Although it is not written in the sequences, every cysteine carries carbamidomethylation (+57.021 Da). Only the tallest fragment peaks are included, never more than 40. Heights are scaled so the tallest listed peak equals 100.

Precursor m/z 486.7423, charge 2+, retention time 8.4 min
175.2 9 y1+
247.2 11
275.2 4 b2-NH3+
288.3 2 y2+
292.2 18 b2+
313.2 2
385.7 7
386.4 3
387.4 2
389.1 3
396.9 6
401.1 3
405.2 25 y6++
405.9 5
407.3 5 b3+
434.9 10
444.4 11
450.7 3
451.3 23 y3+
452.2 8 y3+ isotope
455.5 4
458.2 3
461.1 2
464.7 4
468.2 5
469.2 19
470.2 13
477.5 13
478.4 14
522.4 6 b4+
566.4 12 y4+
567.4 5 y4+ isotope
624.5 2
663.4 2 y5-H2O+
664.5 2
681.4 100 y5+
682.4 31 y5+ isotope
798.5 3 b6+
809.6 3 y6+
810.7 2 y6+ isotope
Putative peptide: YKDDYLR 99%
Elemental formula: C44H65N11O14; Calculated monoisotopic mass: 971.4712 Da; Mass error: -1.2 ppm; Backbone bonds with an ion: 6 of 6; Protein match: Uncharacterized protein (Tb10.70.0625, Q38AY6); Location: 66-72; Species: Trypanosoma brucei

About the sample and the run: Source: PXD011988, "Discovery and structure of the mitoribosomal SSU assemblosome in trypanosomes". The specimen is from Trypanosoma brucei brucei TREU927. Experimental condition: strain: TREU927; material: affinity-purified mitoribosomal small subunit assembly intermediate. The sample was digested using trypsin. Mass spectrometer used: LTQ Orbitrap Elite. Expect fragment mass errors of up to 0.5 m/z.